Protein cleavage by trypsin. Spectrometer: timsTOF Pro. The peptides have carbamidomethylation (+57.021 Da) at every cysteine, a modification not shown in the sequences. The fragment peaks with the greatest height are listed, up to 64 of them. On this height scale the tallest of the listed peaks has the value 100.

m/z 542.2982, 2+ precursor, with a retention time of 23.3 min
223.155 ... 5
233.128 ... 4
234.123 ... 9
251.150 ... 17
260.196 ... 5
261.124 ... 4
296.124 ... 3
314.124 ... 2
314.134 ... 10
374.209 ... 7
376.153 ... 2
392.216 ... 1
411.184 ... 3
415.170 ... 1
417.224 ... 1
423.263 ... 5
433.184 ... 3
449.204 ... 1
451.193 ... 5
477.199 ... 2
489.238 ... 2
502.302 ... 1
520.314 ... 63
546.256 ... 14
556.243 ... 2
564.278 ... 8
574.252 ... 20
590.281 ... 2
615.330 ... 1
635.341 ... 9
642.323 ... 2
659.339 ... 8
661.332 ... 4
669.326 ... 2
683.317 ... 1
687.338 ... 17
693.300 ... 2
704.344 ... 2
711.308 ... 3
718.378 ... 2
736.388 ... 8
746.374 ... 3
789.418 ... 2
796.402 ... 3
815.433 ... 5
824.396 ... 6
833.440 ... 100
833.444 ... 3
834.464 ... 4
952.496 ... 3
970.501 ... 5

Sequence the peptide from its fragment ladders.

From precursor m/z 542.2982 and charge 2+, the neutral mass comes to 1082.582 Da.

y series | from C-terminus | start H2O + H+ (19.018):
y2 260.196: +241.178 = a gap, perhaps K + L/I
y3 423.263: +163.067 = Y
y4 520.314: +97.051 = P
y5 635.341: +115.027 = D
y6 736.388: +101.047 = T
y7 833.440: +97.052 = P
y8 970.501: +137.061 = H
Step from the final y ion to the whole peptide (MH+): 113.09 = L/I

Take a proton (1.007) as the start and read the b series from the N-terminus:
b2 251.150: +250.143 = a gap, perhaps H + L/I
b? 564.278: +313.128 = unidentified residues
b? 661.332: +97.054 = P
b? 824.396: +163.064 = Y
Last b -> MH+ - H2O (whole peptide): 241.18 = a gap, perhaps K + L/I

What the steps support is LHPTDPY{241.178}; they leave the rest open. Leu and Ile weigh the same, so both are written L.

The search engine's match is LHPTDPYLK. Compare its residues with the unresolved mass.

- LK: calculated 241.179, observed 241.178
The whole peptide comes to 1082.576 Da, against 1082.582 measured.

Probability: 99%
Assigned peaks: {"y2": 260.196, "y3": 423.263, "y4": 520.314, "y5": 635.341, "y6": 736.388, "y7": 833.440, "y7 2+": 417.224, "y8": 970.501, "b2": 251.150, "b5": 564.278, "b6": 661.332, "b7": 824.396, "y4-H2O": 502.302, "y6-H2O": 718.378, "y7-H2O": 815.433, "y8-H2O": 952.496, "a2": 223.155, "a7": 796.402, "internal PY-CO": 233.128, "internal PY": 261.124, "internal PTD-H2O": 296.124, "internal PTD": 314.134, "internal PYL": 374.209, "internal DPY": 376.153, "internal HPTD": 451.193, "internal TDPY": 477.199, "internal DPYL": 489.238, "internal PTDPY": 574.252, "internal PTDPYL": 687.338}